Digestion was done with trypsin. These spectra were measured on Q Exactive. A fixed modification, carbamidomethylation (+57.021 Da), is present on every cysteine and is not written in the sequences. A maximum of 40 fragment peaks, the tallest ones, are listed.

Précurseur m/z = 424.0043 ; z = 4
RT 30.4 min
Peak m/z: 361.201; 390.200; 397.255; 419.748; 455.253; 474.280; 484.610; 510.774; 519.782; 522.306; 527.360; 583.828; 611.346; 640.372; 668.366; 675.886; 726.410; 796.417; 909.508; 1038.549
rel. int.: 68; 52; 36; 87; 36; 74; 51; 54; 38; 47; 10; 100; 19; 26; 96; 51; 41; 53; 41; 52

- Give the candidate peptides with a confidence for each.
  KITALKELQGHIWR
Match probability: 0.99

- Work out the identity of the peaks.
  361.20 [y2]; 390.20 [y6-NH3^2+]; 419.75 [p-NH3^4+]; 455.25 [y7^2+]; 474.28 [y3]; 484.61 [y12^3+]; 510.77 [y8-H2O^2+]; 519.78 [y8^2+]; 522.31 [y13^3+]; 527.36 [b5]; 583.83 [y9^2+]; 611.35 [y4]; 640.37 [y10^2+]; 668.37 [y5]; 675.89 [y11^2+]; 726.41 [y12^2+]; 796.42 [y6]; 909.51 [y7]; 1038.55 [y8]

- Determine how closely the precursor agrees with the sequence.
  m/z calculated: 424.0032. Resulting error: +2.7 ppm.

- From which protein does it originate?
  Probable bifunctional methylthioribulose-1-phosphate dehydratase/enolase-phosphatase E1 (At5g53850, Q9FN41), residues 359 to 372 (shared; other genes: 3).

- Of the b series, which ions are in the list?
  b5.

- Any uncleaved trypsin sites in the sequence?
  2: after K1 and K6.